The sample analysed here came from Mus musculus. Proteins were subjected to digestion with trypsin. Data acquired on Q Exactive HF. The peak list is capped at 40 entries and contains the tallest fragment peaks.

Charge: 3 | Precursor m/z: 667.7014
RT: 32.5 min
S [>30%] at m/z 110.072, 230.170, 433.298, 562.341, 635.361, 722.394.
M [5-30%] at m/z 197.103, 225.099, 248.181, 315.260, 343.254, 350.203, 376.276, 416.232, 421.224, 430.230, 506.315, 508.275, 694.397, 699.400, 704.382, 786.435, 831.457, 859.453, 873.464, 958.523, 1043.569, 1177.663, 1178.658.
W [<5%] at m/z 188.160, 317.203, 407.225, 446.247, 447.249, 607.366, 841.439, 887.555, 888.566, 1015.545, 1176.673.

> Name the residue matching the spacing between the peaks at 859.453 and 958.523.
The observed gap, 99.070, agrees with the residue mass of valine (V), 99.068.

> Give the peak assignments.
110.072 immonium H | 722.394 b4+ | 230.170 intact tag | 433.298 y2+ | 562.341 y3+ | 635.361 b3+ | 430.230 b5++ | 859.453 b5+ | 376.276 y1+ | 508.275 b7++ | 704.382 b4-H2O+ | 873.464 y6+ | 343.254 b1+ | 699.400 y4+ | 831.457 a5+ | 694.397 a4+ | 786.435 y5+ | 1043.569 y8+ | 421.224 b5-H2O++ | 225.099 int SH | 315.260 a1+ | 506.315 b2+ | 350.203 y4++ | 197.103 int SH-CO | 958.523 b6+ | 607.366 a3+ | 1015.545 b7+ | 841.439 b5-H2O+

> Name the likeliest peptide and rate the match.
[TMT6plex]-IYESHVGISSHEGK[TMT6plex]
Estimated confidence: firm, 99%

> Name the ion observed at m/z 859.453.
Peak m/z 859.453 -> b5+: the first 5 residues (IYESH), charge 1+.

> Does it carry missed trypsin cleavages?
No missed cleavages.

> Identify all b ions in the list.
b1, b2, b3, b4, b5, b6 and b7.

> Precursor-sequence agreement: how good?
m/z (calc) = 667.6984; error = +4.5 ppm.